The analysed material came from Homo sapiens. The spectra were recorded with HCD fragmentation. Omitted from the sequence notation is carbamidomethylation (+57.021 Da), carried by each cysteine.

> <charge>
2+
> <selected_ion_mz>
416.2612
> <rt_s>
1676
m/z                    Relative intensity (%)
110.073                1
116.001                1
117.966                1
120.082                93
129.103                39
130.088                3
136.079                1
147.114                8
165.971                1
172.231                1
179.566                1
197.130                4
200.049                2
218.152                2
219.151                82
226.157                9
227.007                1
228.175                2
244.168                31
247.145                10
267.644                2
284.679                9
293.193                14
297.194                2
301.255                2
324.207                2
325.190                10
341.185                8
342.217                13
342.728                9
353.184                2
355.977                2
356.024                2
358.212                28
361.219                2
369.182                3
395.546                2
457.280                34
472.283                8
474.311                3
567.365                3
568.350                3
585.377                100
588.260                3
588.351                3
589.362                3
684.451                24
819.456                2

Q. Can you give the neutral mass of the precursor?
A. (m/z − 1.00728) × 2 = 830.508 Da.

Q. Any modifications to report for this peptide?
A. No modifications to list.

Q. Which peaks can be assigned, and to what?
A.
| m/z | ion |
|---|---|
| 147.114 | y1 +K |
| 244.168 | y2 +P |
| 358.212 | y3 +N |
| 457.280 | y4 +V |
| 585.377 | y5 +K |
| 293.193 | y5(2+) |
| 684.451 | y6 +V |
| 342.728 | y6(2+) |
| 247.145 | b2 +FV |
| 474.311 | b4 +KV |
| 588.351 | b5 +N |
| 129.103 | y1-H2O |
| 130.088 | y1-NH3 |
| 226.157 | y2-H2O |
| 341.185 | y3-NH3 |
| 568.350 | y5-NH3 |
| 284.679 | y5-NH3(2+) |
| 219.151 | a2 |
| 342.217 | internal KVN |
| 120.082 | immonium F |

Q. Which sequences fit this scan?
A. FVKVNPK
Certainty: 0.99
Close rivals: n/a

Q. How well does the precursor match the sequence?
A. The calculated m/z is 416.2580, so the error is +7.7 ppm.

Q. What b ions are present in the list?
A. b2, b4 and b5.

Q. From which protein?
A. Ketosamine-3-kinase (FN3KRP, Q9HA64), residues 39 to 45.

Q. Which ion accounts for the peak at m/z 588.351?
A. The peak at m/z 588.351 is the ion b5, which here means the first 5 residues (FVKVN), charge 1+.